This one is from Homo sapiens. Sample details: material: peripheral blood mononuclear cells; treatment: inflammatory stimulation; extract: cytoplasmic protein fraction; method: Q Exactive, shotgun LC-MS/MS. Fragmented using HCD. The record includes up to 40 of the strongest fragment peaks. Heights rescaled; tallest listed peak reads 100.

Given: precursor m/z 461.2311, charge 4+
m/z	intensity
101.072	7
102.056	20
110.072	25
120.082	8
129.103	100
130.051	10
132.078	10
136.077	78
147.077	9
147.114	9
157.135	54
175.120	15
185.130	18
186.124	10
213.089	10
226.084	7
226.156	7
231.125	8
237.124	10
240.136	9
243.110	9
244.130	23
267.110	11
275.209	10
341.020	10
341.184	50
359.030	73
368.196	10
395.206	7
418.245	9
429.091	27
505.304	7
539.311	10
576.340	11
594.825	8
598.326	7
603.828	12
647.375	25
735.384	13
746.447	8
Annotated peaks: y1 +Q = 147.077; y2 +P = 244.130; y3 +P = 341.184; y5 +EK = 598.326; y6 +H = 735.384; y6²⁺ = 368.196; y9²⁺ +TLK = 539.311; y10²⁺ +E = 603.828; b2 +NQ = 243.110; y1-NH3 = 130.051; y10-H2O²⁺ = 594.825; b2-NH3 = 226.084; int(KHE) = 395.206; Q immonium = 101.072; E immonium = 102.056; H immonium = 110.072; Y immonium = 136.077
Best candidate: NQETYETLKHEKPPQ (99%)
Calculated mass: 1840.8955 Da
Share of listed intensity explained: 40%
Protein match: High affinity immunoglobulin epsilon receptor subunit gamma (FCER1G, P30273)
Residues: 72-86
Residues whose order the peaks leave open: N1-Q2, E3-Y5, T7-K9, E11-K12
Probable co-eluting peptide: ALVSGKPAESSAVAATEKK, charge 4, m/z 461.76; its peaks: y1 = 147.114; b2 = 185.130; y2 = 275.209; y4 = 505.304; y5 = 576.340; y6 = 647.375; y7 = 746.447